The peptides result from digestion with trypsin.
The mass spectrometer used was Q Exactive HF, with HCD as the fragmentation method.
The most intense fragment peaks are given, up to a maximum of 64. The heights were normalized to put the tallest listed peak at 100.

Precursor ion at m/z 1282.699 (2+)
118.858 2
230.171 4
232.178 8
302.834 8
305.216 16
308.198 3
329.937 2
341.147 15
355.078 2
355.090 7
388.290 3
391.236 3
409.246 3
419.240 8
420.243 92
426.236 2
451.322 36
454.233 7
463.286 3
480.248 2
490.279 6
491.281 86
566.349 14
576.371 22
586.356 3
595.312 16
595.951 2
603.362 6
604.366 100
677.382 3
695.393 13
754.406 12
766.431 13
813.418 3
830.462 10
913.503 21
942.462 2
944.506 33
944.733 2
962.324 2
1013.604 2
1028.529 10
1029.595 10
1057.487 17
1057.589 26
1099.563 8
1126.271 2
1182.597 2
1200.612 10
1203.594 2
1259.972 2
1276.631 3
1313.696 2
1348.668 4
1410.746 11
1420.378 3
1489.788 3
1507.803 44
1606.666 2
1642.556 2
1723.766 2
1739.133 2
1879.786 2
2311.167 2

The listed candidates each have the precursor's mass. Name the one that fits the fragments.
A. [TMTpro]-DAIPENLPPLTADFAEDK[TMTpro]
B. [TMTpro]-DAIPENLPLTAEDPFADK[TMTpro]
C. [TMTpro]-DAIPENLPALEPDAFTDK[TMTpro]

(A)
Matched b and y ions per candidate: 18 for A, 11 for B and 11 for C.

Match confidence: secure, 99%
Assignments: 451.32 is y1, 566.35 is y2, 695.39 is y3, 766.43 is y4, 913.50 is y5, 1028.53 is y6, 1099.56 is y7, 1200.61 is y8, 1313.70 is y9, 1410.75 is y10, 1507.80 is y11, 754.41 is y11(2+), 420.24 is b1, 491.28 is b2, 604.37 is b3, 830.46 is b5, 944.51 is b6, 1057.59 is b7, 677.38 is y3-H2O, 1182.60 is y8-H2O, 1489.79 is y11-H2O, 586.36 is b3-H2O, 463.29 is a2, 576.37 is a3, 1029.60 is a7, 308.20 is internal LPP, 341.15 is internal PEN, 409.25 is internal PPLT, 454.23 is internal IPEN, 595.31 is internal PPLTAD, 305.22 is whole tag